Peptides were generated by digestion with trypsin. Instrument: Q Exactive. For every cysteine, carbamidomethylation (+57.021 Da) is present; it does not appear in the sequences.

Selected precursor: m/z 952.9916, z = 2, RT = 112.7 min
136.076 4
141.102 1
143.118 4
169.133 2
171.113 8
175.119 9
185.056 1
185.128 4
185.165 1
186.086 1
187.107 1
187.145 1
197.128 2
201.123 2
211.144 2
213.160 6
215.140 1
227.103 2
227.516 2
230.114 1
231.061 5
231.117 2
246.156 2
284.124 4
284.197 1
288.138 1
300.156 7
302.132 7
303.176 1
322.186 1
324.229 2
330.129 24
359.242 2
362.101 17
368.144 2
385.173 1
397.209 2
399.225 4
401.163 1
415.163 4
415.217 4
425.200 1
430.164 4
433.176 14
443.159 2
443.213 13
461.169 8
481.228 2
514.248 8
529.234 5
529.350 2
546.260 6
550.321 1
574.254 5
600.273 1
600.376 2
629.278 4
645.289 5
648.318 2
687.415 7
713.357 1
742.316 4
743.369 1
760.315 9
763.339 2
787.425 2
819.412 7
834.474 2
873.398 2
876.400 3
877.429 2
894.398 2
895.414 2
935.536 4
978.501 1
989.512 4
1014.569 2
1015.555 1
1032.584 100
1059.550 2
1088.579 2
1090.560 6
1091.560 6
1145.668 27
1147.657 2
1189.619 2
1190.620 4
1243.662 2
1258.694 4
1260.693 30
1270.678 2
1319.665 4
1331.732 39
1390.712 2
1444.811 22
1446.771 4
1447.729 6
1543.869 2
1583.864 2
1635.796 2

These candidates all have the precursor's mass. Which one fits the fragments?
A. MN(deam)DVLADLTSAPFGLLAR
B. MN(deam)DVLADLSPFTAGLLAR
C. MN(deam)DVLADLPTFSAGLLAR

C, peptide MN(deam)DVLADLPTFSAGLLAR.

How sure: probable, 95%
Fragment ions: int(GL-CO) 143.118, int(GL) 171.113, y1 175.119, int(LA) 185.128, int(VL-CO) 185.165, int(LP) 211.144, int(VL) 213.160, int(N(deam)D) 231.061, y2 246.156, int(VLA) 284.197, int(LAD) 300.156, int(N(deam)DV) 330.129, y3 359.242, b3 362.101, int(ADLP) 397.209, int(DVLA) 399.225, a4 433.176, b4-H2O 443.159, int(N(deam)DVL) 443.213, b4 461.169, y5 529.350, a5 546.260, b5 574.254, y6 600.376, b6 645.289, y7 687.415, b7-H2O 742.316, b7 760.315, y8 834.474, b8 873.398, y9 935.536, y10-H2O 1014.569, y10-NH3 1015.555, y10 1032.584, y11 1145.668, y12-NH3 1243.662, y12 1260.693, y13 1331.732, y14 1444.811, y15 1543.869